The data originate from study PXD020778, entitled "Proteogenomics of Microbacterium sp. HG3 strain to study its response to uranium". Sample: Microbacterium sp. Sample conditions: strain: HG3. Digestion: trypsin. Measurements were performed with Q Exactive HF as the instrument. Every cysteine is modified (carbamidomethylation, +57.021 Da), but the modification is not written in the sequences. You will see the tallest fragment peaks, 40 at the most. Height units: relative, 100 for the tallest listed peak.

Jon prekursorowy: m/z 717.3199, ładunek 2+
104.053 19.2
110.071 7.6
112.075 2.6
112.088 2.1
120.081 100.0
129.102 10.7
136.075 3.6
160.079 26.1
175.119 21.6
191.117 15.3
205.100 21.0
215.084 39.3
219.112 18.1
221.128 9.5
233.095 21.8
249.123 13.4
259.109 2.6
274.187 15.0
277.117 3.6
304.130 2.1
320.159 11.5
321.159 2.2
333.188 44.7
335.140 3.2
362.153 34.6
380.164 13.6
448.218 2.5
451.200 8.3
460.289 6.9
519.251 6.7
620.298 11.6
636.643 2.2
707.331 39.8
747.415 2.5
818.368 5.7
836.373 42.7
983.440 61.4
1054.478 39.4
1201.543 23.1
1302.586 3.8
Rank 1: MTFAFESTADGTR [firm]
Molecular formula: C61H92N16O22S
Calculated mass: 1432.6293 Da
Error: -2.8 ppm
Matched intensity: 88%
Cleavages seen: 11 of 12
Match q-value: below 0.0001
Order not fixed by the main ion series: G11-T12
Fragment annotation:
104.053 19.2 <immonium M>
110.071 7.6 <unassigned>
112.075 2.6 <unassigned>
112.088 2.1 <immonium R-NH3>
120.081 100.0 <immonium F>
129.102 10.7 <unassigned>
136.075 3.6 <unassigned>
160.079 26.1 <unassigned>
175.119 21.6 <y1>
191.117 15.3 <int. FA-CO>
205.100 21.0 <a2>
215.084 39.3 <b2-H2O>
219.112 18.1 <int. FA>
221.128 9.5 <int. TF-CO>
233.095 21.8 <b2>
249.123 13.4 <int. TF>
259.109 2.6 <int. FE-H2O>
274.187 15.0 <unassigned>
277.117 3.6 <int. FE>
304.130 2.1 <unassigned>
320.159 11.5 <int. TFA>
321.159 2.2 <unassigned>
333.188 44.7 <y3>
335.140 3.2 <unassigned>
362.153 34.6 <b3-H2O>
380.164 13.6 <b3>
448.218 2.5 <y4>
451.200 8.3 <b4>
460.289 6.9 <unassigned>
519.251 6.7 <y5>
620.298 11.6 <y6>
636.643 2.2 <unassigned>
707.331 39.8 <y7>
747.415 2.5 <unassigned>
818.368 5.7 <y8-H2O>
836.373 42.7 <y8>
983.440 61.4 <y9>
1054.478 39.4 <y10>
1201.543 23.1 <y11>
1302.586 3.8 <y12>